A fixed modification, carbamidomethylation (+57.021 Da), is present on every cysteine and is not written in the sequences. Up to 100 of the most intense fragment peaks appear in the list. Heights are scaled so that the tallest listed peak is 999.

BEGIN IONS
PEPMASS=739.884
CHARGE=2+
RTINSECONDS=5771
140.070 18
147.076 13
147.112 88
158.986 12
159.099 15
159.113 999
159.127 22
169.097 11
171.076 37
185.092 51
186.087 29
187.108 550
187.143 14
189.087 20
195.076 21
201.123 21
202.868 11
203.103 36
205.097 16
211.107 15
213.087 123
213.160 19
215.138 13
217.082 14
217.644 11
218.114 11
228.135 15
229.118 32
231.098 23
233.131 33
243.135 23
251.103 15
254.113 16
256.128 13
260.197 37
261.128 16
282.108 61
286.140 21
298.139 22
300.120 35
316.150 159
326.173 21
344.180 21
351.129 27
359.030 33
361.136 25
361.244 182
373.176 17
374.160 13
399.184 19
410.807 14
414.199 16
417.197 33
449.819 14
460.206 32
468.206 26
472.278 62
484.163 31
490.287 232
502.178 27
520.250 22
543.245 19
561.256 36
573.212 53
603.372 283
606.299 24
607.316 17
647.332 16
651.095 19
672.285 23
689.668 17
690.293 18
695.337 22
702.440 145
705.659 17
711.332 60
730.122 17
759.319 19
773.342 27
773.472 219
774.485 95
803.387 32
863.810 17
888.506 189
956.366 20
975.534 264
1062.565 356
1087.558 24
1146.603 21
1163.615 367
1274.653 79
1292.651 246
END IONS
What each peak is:
y_1 +K	147.112
y_2 +L	260.197
y_3 +T	361.244
y_4 +E	490.287
y_5 +I	603.372
y_6 +V	702.440
y_7 +A	773.472
y_8 +D	888.506
y_9 +S	975.534
y_10 +S	1062.565
y_11 +T	1163.615
y_12 +E	1292.651
b_2 +SV	187.108
b_3 +E	316.150
b_4 +T	417.197
y_4-H2O	472.278
y_12-H2O	1274.653
b_2-H2O	169.097
b_3-H2O	298.139
b_4-H2O	399.184
b_8-H2O	759.319
a_2	159.113
internal-TS-H2O	171.076
internal-TL-CO	187.143
internal-TS	189.087
internal-VE-CO	201.123
internal-ET-CO	203.103
internal-VE-H2O	211.107
internal-ET-H2O	213.087
internal-VI	213.160
internal-TL	215.138
internal-VE	229.118
internal-ET	231.098
internal-IE	243.135
internal-DAV	286.140
internal-IET-H2O	326.173
internal-IET	344.180
internal-SSDA	361.136
Possible peptides: {"SVETSSDAVIETLK": "almost certain"}
Molecular formula: C62H107N15O26; Monoisotopic mass: 1477.7512 Da; Intensity explained: 79%; Stretches of unproven order: S1-V2

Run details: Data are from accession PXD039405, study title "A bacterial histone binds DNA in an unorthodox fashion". The proteins underwent trypsin digestion. Precursors were fragmented using HCD.